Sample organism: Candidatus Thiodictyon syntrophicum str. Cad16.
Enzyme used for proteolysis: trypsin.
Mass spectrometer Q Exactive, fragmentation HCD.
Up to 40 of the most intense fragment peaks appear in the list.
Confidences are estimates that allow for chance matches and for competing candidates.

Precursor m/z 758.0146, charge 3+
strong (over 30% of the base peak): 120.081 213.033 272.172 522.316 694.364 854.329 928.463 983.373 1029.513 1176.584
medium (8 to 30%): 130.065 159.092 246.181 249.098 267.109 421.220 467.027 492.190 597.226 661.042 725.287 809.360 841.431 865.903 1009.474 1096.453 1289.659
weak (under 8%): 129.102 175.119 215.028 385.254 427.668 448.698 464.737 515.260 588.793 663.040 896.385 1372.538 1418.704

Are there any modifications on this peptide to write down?
No, there is none to report.

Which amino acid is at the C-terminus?
Arginine, written R.

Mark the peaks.
175.119  y1+
272.172  y2+
385.254  y3+
522.316  y4+
694.364  y6+
841.431  y7+
421.220  y7++
928.463  y8+
464.737  y8++
1029.513  y9+
515.260  y9++
1176.584  y10+
588.793  y10++
1289.659  y11+
1418.704  y12+
267.109  b2+
597.226  b5+
725.287  b6+
854.329  b7+
427.668  b7++
983.373  b8+
492.190  b8++
1096.453  b9+
249.098  b2-H2O+
120.081  imm. F

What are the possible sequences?
- HETNDQEELFTSFGDHLPR, probability 99%

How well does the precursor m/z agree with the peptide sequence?
Computed m/z 758.0137, giving +1.2 ppm error.

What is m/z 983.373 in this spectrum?
The ion at m/z 983.373 is b8+, corresponding to the first 8 residues (HETNDQEE), charge 1+.